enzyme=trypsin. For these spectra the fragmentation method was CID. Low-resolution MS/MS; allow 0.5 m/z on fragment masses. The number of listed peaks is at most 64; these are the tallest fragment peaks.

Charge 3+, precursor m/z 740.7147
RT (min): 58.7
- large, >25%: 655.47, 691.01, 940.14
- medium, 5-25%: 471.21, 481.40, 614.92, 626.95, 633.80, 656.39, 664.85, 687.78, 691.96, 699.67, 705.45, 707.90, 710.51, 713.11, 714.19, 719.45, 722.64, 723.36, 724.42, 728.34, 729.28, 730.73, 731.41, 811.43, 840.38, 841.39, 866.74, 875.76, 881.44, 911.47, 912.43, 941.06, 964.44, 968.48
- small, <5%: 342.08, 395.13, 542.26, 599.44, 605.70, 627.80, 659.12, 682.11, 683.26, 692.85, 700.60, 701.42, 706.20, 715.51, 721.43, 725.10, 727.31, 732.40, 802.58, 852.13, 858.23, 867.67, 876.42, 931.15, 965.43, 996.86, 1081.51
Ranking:
- DLIEQQLAGPAM[Oxidation]VHPSEAVAK, 99%
Elemental formula: C96H158N26O32S | Theoretical neutral mass: 2219.1256 Da | Explained intensity: 52% | Bond coverage: 8 of 20 | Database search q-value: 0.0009 | Order not shown by the fragments: D1-L2, P10-K21
Annotation: 471.21 b4, 599.44 b5, 626.95 y12^2, 655.47 y13^2, 664.85 y19^3, 691.01 y14^2, 727.31 b6, 811.43 y16^2, 840.38 b7, 841.39 b7 isotope, 875.76 y17^2, 911.47 b8, 912.43 b8 isotope, 940.14 y18^2, 968.48 b9